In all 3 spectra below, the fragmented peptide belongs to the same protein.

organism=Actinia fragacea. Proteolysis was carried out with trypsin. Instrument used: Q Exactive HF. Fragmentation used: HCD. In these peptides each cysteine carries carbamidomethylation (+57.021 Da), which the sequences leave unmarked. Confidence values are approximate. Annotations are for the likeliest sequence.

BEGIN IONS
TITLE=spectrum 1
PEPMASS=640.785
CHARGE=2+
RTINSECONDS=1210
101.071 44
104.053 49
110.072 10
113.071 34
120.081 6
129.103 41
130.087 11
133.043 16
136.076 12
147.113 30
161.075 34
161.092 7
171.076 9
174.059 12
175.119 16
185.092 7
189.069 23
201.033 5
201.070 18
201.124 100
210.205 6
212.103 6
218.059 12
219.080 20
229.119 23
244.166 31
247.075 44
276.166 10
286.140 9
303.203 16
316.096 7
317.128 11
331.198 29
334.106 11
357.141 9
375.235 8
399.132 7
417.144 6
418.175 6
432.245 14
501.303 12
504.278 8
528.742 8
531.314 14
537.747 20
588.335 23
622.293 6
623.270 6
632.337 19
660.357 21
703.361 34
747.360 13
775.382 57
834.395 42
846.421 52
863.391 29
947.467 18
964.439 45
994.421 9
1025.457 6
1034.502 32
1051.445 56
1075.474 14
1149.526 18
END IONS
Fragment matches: imm M (104.053) | y1-H2O+ (129.103) | y1-NH3+ (130.087) | y1+ (147.113) | a2+ (219.080) | b2+ (247.075) | internal-VEG (286.140) | y3+ (303.203) | b3-H2O+ (316.096) | b3+ (334.106) | b4-H2O+ (417.144) | y4+ (432.245) | y5+ (531.314) | y6+ (660.357) | y7+ (775.382) | y8+ (846.421) | y9+ (947.467) | y10+ (1034.502) | y11+ (1149.526)
Proposed sequence: MDSTAN(deam)EVEGVK (secure, 99%)

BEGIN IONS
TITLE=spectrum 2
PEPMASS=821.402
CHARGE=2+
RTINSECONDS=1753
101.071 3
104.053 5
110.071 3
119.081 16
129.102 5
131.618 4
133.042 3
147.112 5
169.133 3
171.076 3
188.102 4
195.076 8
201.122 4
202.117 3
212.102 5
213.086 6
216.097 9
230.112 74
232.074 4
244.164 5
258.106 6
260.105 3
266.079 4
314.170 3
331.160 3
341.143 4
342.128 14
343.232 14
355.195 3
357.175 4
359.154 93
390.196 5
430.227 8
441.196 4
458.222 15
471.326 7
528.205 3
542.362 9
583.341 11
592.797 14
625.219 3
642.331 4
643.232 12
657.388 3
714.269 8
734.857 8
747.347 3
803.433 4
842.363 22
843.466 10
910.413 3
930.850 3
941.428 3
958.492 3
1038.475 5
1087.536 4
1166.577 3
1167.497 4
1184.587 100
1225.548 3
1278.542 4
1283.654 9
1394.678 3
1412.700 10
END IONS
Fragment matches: imm Q (101.071) | y1-H2O+ (129.102) | y1+ (147.112) | a2+ (202.117) | b2-H2O+ (212.102) | b2-NH3+ (213.086) | b2+ (230.112) | internal-QE (258.106) | a3+ (331.160) | b3-H2O+ (341.143) | b3-NH3+ (342.128) | y3+ (343.232) | internal-QEV (357.175) | b3+ (359.154) | a4+ (430.227) | b4-NH3+ (441.196) | b4+ (458.222) | y4+ (471.326) | internal-PEDW (528.205) | y5+ (542.362) | y10++ (592.797) | y11++ (642.331) | internal-PEDWD (643.232) | y6+ (657.388) | internal-PEDWDA (714.269) | y7+ (843.466) | y8+ (958.492) | y9+ (1087.536) | y10-H2O+ (1166.577) | y10+ (1184.587) | y11+ (1283.654) | y12-H2O+ (1394.678) | y12+ (1412.700)
Proposed sequence: TQEVPEDWDAKPVK (probable, 90%)

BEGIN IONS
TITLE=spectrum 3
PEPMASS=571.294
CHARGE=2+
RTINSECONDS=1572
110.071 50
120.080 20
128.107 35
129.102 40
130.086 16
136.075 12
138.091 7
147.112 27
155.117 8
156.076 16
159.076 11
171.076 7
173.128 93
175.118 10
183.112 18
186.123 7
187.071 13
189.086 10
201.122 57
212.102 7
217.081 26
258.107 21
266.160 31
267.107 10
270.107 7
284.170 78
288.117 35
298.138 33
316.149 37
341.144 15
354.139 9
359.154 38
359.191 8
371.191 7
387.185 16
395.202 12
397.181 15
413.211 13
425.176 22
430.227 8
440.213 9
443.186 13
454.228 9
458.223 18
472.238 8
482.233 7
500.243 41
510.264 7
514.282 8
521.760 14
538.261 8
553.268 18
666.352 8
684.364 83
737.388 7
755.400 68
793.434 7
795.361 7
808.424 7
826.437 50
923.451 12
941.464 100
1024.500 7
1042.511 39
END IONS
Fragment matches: imm H (110.071) | y1-H2O+ (129.102) | y1-NH3+ (130.086) | y1+ (147.112) | internal-AS (159.076) | a2+ (173.128) | b2-H2O+ (183.112) | internal-DA (187.071) | internal-TD-CO (189.086) | b2+ (201.122) | internal-TD (217.081) | internal-DAA (258.107) | y2-H2O+ (266.160) | internal-EH (267.107) | internal-TDA-H2O (270.107) | y2+ (284.170) | internal-TDA (288.117) | b3-H2O+ (298.138) | b3+ (316.149) | internal-SEH (354.139) | internal-TDAA (359.154) | a4+ (359.191) | internal-DAAI (371.191) | b4+ (387.185) | y3-H2O+ (395.202) | y3+ (413.211) | internal-ASEH (425.176) | a5+ (430.227) | b5-H2O+ (440.213) | b5+ (458.223) | y4-H2O+ (482.233) | y4+ (500.243) | y10++ (521.760) | y5-H2O+ (553.268) | y6-H2O+ (666.352) | y6+ (684.364) | y7-H2O+ (737.388) | y7+ (755.400) | y8-H2O+ (808.424) | y8+ (826.437) | y9-H2O+ (923.451) | y9+ (941.464) | y10-H2O+ (1024.500) | y10+ (1042.511)
Proposed sequence: VTDAAIASEHK (secure, 99%)

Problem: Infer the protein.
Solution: Protein disulfide-isomerase (LOC116295368, A0A6P8I2E5, Actinia tenebrosa).

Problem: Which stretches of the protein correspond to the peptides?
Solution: VTDAAIASEHK (183-193), TQEVPEDWDAKPVK (354-367), MDSTANEVEGVK (422-433).

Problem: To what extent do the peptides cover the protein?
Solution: The coverage comes to 37 of 517 residues, or 7%.